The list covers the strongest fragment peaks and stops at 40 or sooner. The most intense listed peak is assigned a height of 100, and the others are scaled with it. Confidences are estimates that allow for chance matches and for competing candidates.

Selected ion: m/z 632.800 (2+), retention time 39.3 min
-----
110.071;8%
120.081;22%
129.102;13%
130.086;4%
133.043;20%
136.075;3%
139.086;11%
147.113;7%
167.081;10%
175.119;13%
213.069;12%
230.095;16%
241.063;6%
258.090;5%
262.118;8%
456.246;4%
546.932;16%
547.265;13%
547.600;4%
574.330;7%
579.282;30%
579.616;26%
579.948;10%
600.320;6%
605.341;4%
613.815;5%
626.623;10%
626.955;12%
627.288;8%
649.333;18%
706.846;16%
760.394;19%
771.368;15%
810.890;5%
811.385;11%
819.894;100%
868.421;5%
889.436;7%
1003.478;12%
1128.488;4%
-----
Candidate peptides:
1. FNNEGESQAIR (0.99)
PTMs: none
Formula: C52H81N17O20
Share of listed intensity explained: 17%
Cleavages seen: 5 of 10
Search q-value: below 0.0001
Residues whose order the peaks leave open: F1-N2, G5-E6, S7-I10
Explained peaks: {"imm(F)": 120.081, "y7+": 760.394, "y1+": 175.119, "y9+": 1003.478, "b2+": 262.118, "y5+": 574.330, "y8+": 889.436}

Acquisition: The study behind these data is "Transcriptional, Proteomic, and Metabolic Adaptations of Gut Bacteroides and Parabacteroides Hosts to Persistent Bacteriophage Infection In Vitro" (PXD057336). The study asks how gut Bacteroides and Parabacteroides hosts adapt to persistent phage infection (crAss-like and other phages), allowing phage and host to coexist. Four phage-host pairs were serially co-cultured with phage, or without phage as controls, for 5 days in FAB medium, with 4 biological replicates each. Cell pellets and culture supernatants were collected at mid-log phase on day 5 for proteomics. Enzyme used for proteolysis: trypsin. Acquisition details: instrument Orbitrap Exploris 480, fragmentation HCD.